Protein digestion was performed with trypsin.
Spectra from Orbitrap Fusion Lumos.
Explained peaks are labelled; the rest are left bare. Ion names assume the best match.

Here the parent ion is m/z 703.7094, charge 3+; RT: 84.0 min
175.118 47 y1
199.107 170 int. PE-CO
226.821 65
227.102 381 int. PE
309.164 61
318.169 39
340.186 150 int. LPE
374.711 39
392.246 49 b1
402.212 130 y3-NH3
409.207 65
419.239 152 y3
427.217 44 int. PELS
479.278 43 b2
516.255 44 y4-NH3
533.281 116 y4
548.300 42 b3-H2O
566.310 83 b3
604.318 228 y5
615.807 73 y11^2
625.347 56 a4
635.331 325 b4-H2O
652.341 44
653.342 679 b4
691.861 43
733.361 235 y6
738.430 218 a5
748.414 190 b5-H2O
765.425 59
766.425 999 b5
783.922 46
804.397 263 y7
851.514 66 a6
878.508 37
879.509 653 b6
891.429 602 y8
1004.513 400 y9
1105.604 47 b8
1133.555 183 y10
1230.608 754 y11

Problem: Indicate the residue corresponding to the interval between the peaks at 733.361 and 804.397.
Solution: Peak-to-peak difference 71.036; matches alanine (A), residue mass 71.037.

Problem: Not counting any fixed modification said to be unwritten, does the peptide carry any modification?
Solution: Yes: a TMTpro tag on the N-terminus.

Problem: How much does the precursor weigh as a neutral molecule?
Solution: M = (m/z − 1.00728) × 3 = 2108.106 Da.

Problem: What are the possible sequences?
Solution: (+304.21)-SSSSLLPELSAEANPFR 0.99

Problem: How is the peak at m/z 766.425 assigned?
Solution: The peak at m/z 766.425 belongs to b5, i.e. the first 5 residues (SSSSL), charge 1+.

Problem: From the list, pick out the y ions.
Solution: y1, y3, y4, y5, y6, y7, y8, y9, y10 and y11.

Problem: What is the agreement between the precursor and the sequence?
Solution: A theoretical m/z of 703.7098 puts the error at -0.5 ppm.